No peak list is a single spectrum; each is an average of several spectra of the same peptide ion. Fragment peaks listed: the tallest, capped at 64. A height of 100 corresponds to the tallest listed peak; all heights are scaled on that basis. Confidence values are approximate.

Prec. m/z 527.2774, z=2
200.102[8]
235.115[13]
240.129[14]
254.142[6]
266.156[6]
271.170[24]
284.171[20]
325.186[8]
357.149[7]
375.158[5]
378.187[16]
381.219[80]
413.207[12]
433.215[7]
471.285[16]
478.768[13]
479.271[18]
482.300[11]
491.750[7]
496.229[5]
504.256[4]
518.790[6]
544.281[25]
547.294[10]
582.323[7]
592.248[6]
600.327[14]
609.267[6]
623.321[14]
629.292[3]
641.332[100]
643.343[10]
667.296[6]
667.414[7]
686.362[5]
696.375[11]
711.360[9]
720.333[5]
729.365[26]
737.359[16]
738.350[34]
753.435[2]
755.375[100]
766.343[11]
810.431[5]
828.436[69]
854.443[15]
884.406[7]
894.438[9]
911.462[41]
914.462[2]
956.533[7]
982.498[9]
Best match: AAGVNPYPHK (0.99)
Intensity explained: 56%
Backbone bonds with an ion: 8 of 9
Stretches of unproven order: H9-K10
Annotated peaks:
200.102[8] "b3"
235.115[13] "internal PH"
240.129[14] "none"
254.142[6] "none"
266.156[6] "y2-H2O"
271.170[24] "none"
284.171[20] "y2"
325.186[8] "none"
357.149[7] "none"
375.158[5] "internal NPY"
378.187[16] "y6++"
381.219[80] "y3"
413.207[12] "b5"
433.215[7] "none"
471.285[16] "none"
478.768[13] "none"
479.271[18] "none"
482.300[11] "none"
491.750[7] "y9++"
496.229[5] "none"
504.256[4] "none"
518.790[6] "none"
544.281[25] "y4"
547.294[10] "none"
582.323[7] "none"
592.248[6] "none"
600.327[14] "none"
609.267[6] "none"
623.321[14] "none"
629.292[3] "none"
641.332[100] "y5"
643.343[10] "none"
667.296[6] "none"
667.414[7] "none"
686.362[5] "none"
696.375[11] "none"
711.360[9] "none"
720.333[5] "none"
729.365[26] "none"
737.359[16] "none"
738.350[34] "y6-NH3"
753.435[2] "none"
755.375[100] "y6"
766.343[11] "none"
810.431[5] "none"
828.436[69] "none"
854.443[15] "y7"
884.406[7] "none"
894.438[9] "y8-NH3"
911.462[41] "y8"
914.462[2] "none"
956.533[7] "none"
982.498[9] "y9"

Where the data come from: Sampled organism(s): Zea mays. Note that fragmentation was by CID.